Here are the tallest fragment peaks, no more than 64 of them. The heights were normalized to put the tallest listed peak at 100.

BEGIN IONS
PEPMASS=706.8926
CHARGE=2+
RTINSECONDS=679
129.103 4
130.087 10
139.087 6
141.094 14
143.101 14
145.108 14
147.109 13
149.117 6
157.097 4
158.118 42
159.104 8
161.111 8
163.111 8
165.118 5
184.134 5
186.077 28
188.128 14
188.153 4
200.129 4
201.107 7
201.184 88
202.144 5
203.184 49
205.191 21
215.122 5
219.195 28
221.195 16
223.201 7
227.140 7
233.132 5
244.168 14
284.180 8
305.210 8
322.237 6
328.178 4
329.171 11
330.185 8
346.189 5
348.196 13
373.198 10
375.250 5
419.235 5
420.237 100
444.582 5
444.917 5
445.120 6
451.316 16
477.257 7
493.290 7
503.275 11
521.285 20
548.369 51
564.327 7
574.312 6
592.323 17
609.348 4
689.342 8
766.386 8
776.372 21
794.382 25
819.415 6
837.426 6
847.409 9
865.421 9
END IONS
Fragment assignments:
b1: 420.237
y2: 548.369
b5: 794.382
b5-H2O: 776.372
b2: 521.285
b3: 592.323
y1: 451.316
b2-H2O: 503.275
b6: 865.421
b6-H2O: 847.409
a5: 766.386
b4-H2O: 689.342
intact tag: 305.210
a2: 493.290
a3: 564.327
a6: 837.426
b3-H2O: 574.312
Suggested sequence: (itraq8)-DTADSAPK(itraq8) (0.99)
Mods: an iTRAQ 8-plex tag on the N-terminus and an iTRAQ 8-plex tag on K8; Chemical formula: C46[13C]14H101N15[15N]2O21; Precursor error: -4.4 ppm; Bonds covered: 6 of 7; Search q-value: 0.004; Neutral mass: 1411.771 Da; Order not shown by the fragments: D4-S5

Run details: Sample: Rattus rattus. Recorded for this sample: material: INS-1E insulinoma cells; strain: INS-1E. The protein sample was treated with trypsin for digestion. The instrument in this experiment was LTQ Orbitrap Velos; ions were fragmented by HCD.